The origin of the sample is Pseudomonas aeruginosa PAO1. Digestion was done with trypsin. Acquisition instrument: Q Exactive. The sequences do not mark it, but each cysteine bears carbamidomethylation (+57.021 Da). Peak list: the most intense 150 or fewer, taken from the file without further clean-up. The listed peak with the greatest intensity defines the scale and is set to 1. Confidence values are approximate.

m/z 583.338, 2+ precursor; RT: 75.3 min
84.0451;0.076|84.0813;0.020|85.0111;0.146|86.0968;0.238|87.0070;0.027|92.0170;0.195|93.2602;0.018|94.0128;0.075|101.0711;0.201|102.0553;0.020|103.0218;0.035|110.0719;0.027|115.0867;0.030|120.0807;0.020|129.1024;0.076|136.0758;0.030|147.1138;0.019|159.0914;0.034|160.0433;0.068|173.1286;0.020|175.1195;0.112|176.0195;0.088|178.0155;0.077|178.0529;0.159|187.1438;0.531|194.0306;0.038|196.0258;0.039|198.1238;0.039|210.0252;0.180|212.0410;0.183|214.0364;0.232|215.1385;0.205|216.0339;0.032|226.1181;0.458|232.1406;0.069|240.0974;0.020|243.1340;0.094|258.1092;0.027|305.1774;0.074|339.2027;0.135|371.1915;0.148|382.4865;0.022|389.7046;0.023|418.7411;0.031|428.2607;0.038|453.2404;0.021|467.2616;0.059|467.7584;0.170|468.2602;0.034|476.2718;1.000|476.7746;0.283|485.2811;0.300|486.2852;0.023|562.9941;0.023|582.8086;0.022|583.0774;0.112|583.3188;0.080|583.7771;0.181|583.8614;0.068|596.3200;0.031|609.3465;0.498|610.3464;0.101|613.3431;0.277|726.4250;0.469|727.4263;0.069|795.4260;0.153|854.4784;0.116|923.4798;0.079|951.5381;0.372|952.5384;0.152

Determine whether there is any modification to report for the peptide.
No, there is none to report.

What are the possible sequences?
TLPQLQGPVGR (firm)

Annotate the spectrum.
175.12	y1
232.14	y2
428.26	y4
485.28	y5
613.34	y6
726.43	y7
854.48	y8
951.54	y9
476.27	y9 2+
215.14	b2
596.32	y6-NH3
467.76	y9-NH3 2+
187.14	a2
198.12	int PQ-CO
226.12	int PQ
339.20	int LPQ
467.26	int PQLQ
84.05	imm Q-NH3
86.10	imm L/I
101.07	imm Q
468.26	y9-NH3 2+ isotope
476.77	y9 2+ isotope
486.29	y5 isotope
727.43	y7 isotope
952.54	y9 isotope

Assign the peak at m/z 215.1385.
The m/z 215.1385 peak is b2, meaning the first 2 residues (TL), charge 1+.

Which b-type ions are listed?
b2.